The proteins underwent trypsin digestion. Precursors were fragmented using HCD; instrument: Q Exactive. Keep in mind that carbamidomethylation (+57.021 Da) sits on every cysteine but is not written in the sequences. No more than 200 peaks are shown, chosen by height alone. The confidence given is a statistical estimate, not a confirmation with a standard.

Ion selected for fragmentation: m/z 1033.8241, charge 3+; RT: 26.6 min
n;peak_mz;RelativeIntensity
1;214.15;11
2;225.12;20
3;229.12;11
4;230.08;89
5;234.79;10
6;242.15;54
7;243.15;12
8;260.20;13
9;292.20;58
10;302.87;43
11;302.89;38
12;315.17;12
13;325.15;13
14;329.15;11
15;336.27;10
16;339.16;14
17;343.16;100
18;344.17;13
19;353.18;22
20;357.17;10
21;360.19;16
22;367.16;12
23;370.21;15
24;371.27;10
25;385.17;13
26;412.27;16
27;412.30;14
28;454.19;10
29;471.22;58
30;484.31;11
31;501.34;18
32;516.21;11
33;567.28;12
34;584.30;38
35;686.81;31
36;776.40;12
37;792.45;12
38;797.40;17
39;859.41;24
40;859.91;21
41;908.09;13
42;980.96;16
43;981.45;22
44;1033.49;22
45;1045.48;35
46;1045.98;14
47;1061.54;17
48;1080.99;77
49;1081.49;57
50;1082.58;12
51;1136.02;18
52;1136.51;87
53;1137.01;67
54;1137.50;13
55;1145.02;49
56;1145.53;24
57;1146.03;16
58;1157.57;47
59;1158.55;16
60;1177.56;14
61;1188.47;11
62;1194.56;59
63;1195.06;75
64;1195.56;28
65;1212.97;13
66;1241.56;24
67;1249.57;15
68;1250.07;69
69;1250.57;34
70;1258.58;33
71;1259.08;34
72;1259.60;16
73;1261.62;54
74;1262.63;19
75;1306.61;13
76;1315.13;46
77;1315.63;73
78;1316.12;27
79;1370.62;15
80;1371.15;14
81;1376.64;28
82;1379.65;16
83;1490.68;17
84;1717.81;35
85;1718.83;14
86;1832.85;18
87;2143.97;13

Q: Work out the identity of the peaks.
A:
y2	260.20
y4	501.34
y6	776.40
y8	1061.54
y10	1261.62
y11	1376.64
y12	1490.68
y14	1717.81
y14^2	859.41
y15	1832.85
y16^2	980.96
y17^2	1045.48
y18^2	1080.99
y19^2	1145.02
y20^2	1194.56
y21^2	1258.58
y22^2	1315.13
b2	230.08
b3	343.16
b4	471.22
b5	584.30
y4-17	484.31
y18-17	2143.97
y19-18^2	1136.02
y19-17^2	1136.51
y21-18^2	1249.57
y21-17^2	1250.07
y22-17^2	1306.61
b3-18	325.15
b4-17	454.19
b5-17	567.28
a3	315.17
int LQ-28	214.15
int DL	229.12
int LQ	242.15
int QAE	329.15
int DLQ	357.17
int QLQ	370.21
int LQ M+1	243.15
b3 M+1	344.17
y14^2 M+1	859.91
y16^2 M+1	981.45
y17^2 M+1	1045.98
y18^2 M+1	1081.49
y19-17^2 M+1	1137.01
y19^2 M+1	1145.53
y19^2 M+2	1146.03
y20^2 M+1	1195.06
y20^2 M+2	1195.56
y21-17^2 M+1	1250.57
y21^2 M+1	1259.08
y10 M+1	1262.63
y22^2 M+1	1315.63
y22^2 M+2	1316.12

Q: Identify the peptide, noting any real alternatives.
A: NDLQLQVQAEQDNLNDAEERCDQLIK
Confidence in the match: 99%

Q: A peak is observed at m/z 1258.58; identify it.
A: Peak at m/z 1258.58, assigned y21^2: the last 21 residues (QVQAEQDNLNDAEERCDQLIK), charge 2+.

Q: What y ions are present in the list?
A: y2, y4, y6, y8, y10, y11, y12, y14, y15, y16, y17, y18, y19, y20, y21 and y22.

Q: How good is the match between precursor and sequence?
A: -2.3 ppm, based on a calculated m/z of 1033.8264.